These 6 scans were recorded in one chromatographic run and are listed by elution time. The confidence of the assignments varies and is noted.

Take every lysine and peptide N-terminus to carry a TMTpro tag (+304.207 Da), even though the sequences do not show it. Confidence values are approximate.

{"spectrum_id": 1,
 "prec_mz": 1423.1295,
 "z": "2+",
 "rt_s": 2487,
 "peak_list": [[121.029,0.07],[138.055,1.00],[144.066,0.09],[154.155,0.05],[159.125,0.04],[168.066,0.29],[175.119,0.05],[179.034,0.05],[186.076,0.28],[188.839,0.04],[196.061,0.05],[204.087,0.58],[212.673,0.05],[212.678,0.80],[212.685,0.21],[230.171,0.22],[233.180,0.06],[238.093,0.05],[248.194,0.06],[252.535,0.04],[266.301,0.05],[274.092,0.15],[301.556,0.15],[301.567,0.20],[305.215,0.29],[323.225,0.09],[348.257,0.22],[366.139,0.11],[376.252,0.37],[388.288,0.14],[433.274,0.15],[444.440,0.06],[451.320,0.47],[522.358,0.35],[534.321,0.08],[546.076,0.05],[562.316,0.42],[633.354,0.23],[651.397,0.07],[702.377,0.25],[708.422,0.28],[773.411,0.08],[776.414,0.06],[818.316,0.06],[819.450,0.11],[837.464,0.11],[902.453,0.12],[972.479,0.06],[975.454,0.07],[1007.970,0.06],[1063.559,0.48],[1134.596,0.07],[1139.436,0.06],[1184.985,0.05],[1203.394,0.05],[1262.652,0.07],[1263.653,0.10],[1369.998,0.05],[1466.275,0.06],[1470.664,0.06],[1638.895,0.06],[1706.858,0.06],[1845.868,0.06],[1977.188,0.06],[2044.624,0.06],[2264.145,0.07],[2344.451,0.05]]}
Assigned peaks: 451.320 (y(1) +K), 522.358 (y(2) +A), 651.397 (y(3) +E), 708.422 (y(4) +G), 837.464 (y(5) +E), 1063.559 (y(7) +PE), 1134.596 (y(8) +A), 1262.652 (y(10) +GA), 376.252 (b(1) +A), 433.274 (b(2) +G), 562.316 (b(3) +E), 633.354 (b(4) +A), 819.450 (y(5)-18), 702.377 (b(5)-98), 773.411 (b(6)-98), 902.453 (b(7)-98), 348.257 (a(1)), 534.321 (a(3)), 305.215 (cleaved tag), 1263.653 (y(10)+i)
Best match: AGEAS(ph)AES(ph)TGAADGAAPEEGEAK as its M+1 isotope
Probability correct: 0.60
Lower-ranked matches: AGEAS(ph)AEST(ph)GAADGAAPEEGEAK as its M+1 isotope - 0.35
The doubt is over which residue is modified.

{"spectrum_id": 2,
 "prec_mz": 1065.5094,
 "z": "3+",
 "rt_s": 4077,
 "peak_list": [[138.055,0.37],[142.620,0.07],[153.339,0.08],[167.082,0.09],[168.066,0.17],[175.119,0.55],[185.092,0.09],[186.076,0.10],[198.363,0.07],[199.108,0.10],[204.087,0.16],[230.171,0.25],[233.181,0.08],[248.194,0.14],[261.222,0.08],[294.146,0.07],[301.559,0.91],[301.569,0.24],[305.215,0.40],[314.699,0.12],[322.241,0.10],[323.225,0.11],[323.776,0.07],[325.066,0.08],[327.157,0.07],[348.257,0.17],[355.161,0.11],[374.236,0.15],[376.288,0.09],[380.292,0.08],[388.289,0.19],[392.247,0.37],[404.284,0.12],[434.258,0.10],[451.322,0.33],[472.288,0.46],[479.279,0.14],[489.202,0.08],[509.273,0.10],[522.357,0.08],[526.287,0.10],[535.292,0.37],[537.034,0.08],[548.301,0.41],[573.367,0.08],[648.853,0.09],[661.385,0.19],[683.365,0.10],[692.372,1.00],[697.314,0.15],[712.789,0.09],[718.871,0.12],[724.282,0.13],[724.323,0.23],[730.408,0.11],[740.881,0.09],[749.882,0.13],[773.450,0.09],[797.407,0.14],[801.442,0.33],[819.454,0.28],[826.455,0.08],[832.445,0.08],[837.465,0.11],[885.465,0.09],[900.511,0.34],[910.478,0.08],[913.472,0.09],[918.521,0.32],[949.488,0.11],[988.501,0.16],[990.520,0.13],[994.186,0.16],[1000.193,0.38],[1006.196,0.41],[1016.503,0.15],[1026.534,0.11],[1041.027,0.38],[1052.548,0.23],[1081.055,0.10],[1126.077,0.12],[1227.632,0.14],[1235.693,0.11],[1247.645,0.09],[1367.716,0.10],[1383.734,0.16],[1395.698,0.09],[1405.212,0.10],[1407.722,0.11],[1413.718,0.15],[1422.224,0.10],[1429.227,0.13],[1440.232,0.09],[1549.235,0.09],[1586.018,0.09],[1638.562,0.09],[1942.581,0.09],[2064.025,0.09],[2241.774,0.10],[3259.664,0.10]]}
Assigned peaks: 175.119 (y(1) +R), 472.288 (y(4) +PVT), 314.699 (y(5)^2 +R), 535.292 (y(9)^2), 648.853 (y(11)^2 +VQ), 1383.734 (y(12) +S), 692.372 (y(12)^2), 749.882 (y(13)^2 +D), 392.247 (b(1) +S), 479.279 (b(2) +S), 1016.503 (b(7)), 826.455 (y(7)-17), 1052.548 (y(9)-17), 526.287 (y(9)-18^2), 683.365 (y(12)-18^2), 740.881 (y(13)-18^2), 548.301 (b(3)-98), 661.385 (b(4)-98), 819.454 (b(6)-98), 918.521 (b(7)-98), 988.501 (a(7)), 355.161 (QPE internal), 305.215 (cleaved tag)
Best match: SSS(ph)ISAVPSS(ph)QSLDSVQPEQSRPVTR as its M+1 isotope
Probability correct: 0.20
Lower-ranked matches: SSS(ph)ISAVPS(ph)SQSLDSVQPEQSRPVTR as its M+1 isotope - 0.20; SSS(ph)ISAVPSSQS(ph)LDSVQPEQSRPVTR as its M+1 isotope - 0.15; SSSIS(ph)AVPSS(ph)QSLDSVQPEQSRPVTR as its M+1 isotope - 0.10; something unlisted - 0.35
The doubt is over which residue is modified.

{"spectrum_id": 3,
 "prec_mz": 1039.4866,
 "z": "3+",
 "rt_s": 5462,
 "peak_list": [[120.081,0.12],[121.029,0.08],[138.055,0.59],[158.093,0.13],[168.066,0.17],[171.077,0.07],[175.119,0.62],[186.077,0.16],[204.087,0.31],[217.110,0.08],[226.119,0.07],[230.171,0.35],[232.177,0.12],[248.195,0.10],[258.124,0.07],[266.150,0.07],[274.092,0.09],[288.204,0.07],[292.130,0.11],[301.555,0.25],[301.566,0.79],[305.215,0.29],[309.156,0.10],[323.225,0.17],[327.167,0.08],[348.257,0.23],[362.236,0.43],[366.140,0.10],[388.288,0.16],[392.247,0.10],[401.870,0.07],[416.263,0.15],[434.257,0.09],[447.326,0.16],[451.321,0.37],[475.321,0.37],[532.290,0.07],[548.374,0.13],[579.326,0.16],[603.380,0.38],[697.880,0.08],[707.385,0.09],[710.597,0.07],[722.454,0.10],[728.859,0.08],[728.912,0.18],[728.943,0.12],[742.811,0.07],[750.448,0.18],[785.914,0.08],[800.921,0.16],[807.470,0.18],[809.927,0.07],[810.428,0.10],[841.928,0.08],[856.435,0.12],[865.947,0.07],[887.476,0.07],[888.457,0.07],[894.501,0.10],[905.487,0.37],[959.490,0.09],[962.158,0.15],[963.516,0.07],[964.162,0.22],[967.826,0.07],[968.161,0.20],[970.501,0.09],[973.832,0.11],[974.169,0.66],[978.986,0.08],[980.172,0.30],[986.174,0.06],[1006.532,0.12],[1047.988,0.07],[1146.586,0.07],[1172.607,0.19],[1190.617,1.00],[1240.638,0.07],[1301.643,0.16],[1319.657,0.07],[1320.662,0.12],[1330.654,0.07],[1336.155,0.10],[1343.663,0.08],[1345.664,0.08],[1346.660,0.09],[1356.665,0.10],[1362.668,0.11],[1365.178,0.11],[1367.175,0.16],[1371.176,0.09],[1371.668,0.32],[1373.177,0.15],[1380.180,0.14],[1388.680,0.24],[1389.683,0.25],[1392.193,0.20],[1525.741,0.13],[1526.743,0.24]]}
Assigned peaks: 175.119 (y(1) +R), 288.204 (y(2) +L), 416.263 (y(4) +GA), 579.326 (y(5) +Y), 707.385 (y(6) +Q), 905.487 (y(8) +PT), 1006.532 (y(9) +T), 1190.617 (y(11) +PS), 1319.657 (y(12) +E), 362.236 (b(1) +G), 475.321 (b(2) +L), 603.380 (b(3) +Q), 750.448 (b(4) +F), 807.470 (b(5) +G), 894.501 (b(6) +S), 158.093 (y(1)-17), 887.476 (y(8)-18), 888.457 (y(8)-17), 1172.607 (y(11)-18), 1301.643 (y(12)-18), 1388.680 (y(13)-98), 1525.741 (y(14)-98), 978.986 (y(17)-98^2), 963.516 (b(7)-98), 697.880 (b(10)-98^2), 447.326 (a(2)), 722.454 (a(4)), 292.130 (FGS internal), 309.156 (PTQ-18 internal), 327.167 (PTQ internal), 120.081 (imm F), 305.215 (cleaved tag), 1320.662 (y(12)+i), 1389.683 (y(13)-98+i), 1526.743 (y(14)-98+i)
Best match: GLQFGSS(ph)FQRHS(ph)EPSTPTQYGALR as its M+1 isotope
Probability correct: 0.60
Lower-ranked matches: GLQFGSS(ph)FQRHSEPS(ph)TPTQYGALR as its M+1 isotope - 0.35
The doubt is over which residue is modified.

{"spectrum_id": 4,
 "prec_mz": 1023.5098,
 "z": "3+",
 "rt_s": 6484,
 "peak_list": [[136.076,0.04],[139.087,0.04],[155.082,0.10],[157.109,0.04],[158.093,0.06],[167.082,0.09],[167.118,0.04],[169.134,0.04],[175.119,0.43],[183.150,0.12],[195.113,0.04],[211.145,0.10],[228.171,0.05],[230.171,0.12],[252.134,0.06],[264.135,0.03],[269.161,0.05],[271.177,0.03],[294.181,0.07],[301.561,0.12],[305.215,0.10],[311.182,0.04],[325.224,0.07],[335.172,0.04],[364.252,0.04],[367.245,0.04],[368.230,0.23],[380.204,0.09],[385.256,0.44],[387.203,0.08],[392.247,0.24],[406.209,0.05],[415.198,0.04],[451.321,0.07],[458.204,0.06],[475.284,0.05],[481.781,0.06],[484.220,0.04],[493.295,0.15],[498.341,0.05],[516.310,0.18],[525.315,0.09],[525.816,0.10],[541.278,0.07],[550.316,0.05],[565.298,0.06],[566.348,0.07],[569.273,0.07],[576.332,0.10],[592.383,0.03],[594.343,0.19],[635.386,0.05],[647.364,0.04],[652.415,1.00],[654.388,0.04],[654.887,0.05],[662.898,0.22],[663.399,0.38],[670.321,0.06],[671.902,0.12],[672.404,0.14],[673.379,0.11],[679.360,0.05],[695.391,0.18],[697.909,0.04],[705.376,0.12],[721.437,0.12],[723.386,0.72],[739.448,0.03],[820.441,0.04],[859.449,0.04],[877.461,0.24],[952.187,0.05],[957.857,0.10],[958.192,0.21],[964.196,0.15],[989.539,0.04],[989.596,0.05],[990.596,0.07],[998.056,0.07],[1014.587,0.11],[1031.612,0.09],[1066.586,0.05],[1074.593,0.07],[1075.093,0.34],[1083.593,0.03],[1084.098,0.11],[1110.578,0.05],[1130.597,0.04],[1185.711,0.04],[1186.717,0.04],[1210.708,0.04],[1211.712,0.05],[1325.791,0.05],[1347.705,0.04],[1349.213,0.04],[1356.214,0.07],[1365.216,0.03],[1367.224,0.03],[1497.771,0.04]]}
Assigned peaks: 175.119 (y(1) +R), 385.256 (y(3) +PI), 498.341 (y(4) +L), 652.415 (y(6) +PG), 565.298 (y(10)^2), 392.247 (b(1) +S), 493.295 (b(2) +T), 594.343 (b(3) +T), 723.386 (b(4) +E), 820.441 (b(5) +P), 877.461 (b(6) +G), 157.109 (y(1)-18), 158.093 (y(1)-17), 271.177 (y(2)-17), 367.245 (y(3)-18), 368.230 (y(3)-17), 635.386 (y(6)-17), 721.437 (y(7)-98), 1031.612 (y(10)-98), 516.310 (y(10)-98^2), 662.898 (y(13)-98^2), 475.284 (b(2)-18), 576.332 (b(3)-18), 705.376 (b(4)-18), 859.449 (b(6)-18), 1110.578 (b(9)-18), 364.252 (a(1)), 566.348 (a(3)), 695.391 (a(4)), 155.082 (PG internal), 167.118 (PP-28 internal), 183.150 (LP-28 internal), 195.113 (PP internal), 211.145 (LP internal), 252.134 (PGP internal), 294.181 (PPV internal), 311.182 (PGR internal), 406.209 (PGPPG internal), 415.198 (PPGY internal), 569.273 (PGPPGY internal), 136.076 (imm Y), 305.215 (cleaved tag), 663.399 (y(13)-98^2+i)
Best match: STTEPGPPGYSVS(ph)PPVPGRS(ph)PGLPIR as its M+2 isotope
Probability correct: 0.50
Lower-ranked matches: STTEPGPPGY(ph)SVSPPVPGRS(ph)PGLPIR as its M+2 isotope - 0.25; STTEPGPPGYS(ph)VSPPVPGRS(ph)PGLPIR as its M+2 isotope - 0.20
The doubt is over which residue is modified.

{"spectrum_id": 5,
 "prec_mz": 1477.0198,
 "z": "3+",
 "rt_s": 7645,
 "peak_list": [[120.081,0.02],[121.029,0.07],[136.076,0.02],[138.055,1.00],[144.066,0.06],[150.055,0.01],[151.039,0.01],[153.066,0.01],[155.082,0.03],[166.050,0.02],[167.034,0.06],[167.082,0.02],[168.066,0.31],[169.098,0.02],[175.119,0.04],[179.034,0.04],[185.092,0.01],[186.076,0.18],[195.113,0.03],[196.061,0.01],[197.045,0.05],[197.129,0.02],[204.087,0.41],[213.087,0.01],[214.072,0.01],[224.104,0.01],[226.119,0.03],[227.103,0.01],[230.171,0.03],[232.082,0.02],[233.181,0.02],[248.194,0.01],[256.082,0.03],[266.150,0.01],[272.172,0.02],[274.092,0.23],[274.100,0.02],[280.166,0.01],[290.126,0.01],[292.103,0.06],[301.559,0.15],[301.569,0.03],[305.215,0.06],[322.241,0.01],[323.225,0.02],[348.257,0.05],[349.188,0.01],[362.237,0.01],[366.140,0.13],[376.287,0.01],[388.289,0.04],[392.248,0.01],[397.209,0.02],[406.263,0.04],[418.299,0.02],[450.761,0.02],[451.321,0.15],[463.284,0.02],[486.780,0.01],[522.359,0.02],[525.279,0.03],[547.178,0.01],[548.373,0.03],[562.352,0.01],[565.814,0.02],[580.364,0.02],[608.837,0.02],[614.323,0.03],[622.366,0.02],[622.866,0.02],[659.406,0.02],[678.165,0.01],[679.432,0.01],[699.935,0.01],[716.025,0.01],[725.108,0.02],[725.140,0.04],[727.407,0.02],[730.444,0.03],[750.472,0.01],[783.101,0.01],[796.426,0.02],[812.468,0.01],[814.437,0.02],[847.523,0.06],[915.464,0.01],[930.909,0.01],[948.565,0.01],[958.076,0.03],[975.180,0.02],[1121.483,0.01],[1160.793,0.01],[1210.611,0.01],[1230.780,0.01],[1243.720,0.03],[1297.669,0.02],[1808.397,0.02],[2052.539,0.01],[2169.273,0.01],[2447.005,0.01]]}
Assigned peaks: 451.321 (y(1) +K), 580.364 (y(2) +E), 679.432 (y(3) +V), 750.472 (y(4) +A), 847.523 (y(5) +P), 948.565 (y(6) +T), 1243.720 (y(9) +PPT), 622.366 (y(9)^2), 362.237 (b(1) +G), 614.323 (b(3) +HD), 727.407 (b(4) +L), 814.437 (b(5) +S), 1297.669 (b(10)), 562.352 (y(2)-18), 796.426 (b(5)-18), 136.076 (imm Y), 305.215 (cleaved tag), 622.866 (y(9)^2+i)
Best match: GHDLSPLASDILTNTSGS(ph)M(ox)DEGDDY(ph)LPPTTPAVEK as its M+1 isotope
Probability correct: 0.10
Lower-ranked matches: GHDLSPLASDILTNTS(ph)GSM(ox)DEGDDY(ph)LPPTTPAVEK as its M+1 isotope - 0.10; GHDLSPLASDILTNTS(ph)GS(ph)M(ox)DEGDDYLPPTTPAVEK as its M+1 isotope - 0.10; GHDLSPLASDILT(ph)NTS(ph)GSM(ox)DEGDDYLPPTTPAVEK as its M+1 isotope - 0.05; something unlisted - 0.65
The doubt is over which residue is modified.

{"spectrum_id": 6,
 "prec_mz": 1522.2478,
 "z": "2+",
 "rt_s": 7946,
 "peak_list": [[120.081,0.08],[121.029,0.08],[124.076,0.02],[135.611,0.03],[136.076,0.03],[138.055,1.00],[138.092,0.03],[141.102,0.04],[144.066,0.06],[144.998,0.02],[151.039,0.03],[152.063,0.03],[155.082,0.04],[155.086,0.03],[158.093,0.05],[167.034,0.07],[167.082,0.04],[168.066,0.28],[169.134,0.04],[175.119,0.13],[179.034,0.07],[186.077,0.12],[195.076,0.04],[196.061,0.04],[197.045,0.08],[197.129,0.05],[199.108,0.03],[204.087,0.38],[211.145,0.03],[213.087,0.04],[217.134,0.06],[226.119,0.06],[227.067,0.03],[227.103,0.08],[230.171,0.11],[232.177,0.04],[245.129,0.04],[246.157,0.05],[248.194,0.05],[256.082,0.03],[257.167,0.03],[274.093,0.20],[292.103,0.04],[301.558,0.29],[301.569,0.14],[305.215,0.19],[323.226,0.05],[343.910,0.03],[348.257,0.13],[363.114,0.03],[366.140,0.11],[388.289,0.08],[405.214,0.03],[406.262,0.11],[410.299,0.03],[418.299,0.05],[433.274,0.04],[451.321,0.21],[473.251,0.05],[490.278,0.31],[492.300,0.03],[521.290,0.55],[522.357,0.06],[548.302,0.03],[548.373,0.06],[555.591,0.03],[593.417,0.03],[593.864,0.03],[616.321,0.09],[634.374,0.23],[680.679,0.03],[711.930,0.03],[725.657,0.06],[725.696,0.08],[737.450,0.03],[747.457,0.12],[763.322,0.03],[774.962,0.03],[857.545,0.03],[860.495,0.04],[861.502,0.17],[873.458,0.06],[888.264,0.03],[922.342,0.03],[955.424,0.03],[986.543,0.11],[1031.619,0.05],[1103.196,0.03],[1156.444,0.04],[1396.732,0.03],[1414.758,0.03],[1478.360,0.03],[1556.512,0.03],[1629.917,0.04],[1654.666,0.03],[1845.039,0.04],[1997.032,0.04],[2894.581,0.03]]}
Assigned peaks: 175.119 (y(1) +R), 246.157 (y(2) +A), 490.278 (y(4) +PF), 406.262 (b(1) +T), 521.290 (b(2) +D), 634.374 (b(3) +L), 747.457 (b(4) +L), 861.502 (b(5) +N), 158.093 (y(1)-17), 473.251 (y(4)-17), 616.321 (y(6)-98), 873.458 (y(9)-98), 986.543 (y(10)-98), 120.081 (imm F), 305.215 (cleaved tag)
Best match: TDLLNPEEAEDQLADIASVGS(ph)PFAR as its M+1 isotope
Probability correct: 0.90
Lower-ranked matches: -

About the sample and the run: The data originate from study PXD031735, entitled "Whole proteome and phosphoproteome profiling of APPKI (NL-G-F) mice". Material from Mus musculus was analysed. Recorded for this sample: material: brain. Proteolytic enzyme: trypsin. Spectra from Q Exactive HF, fragmentation method HCD.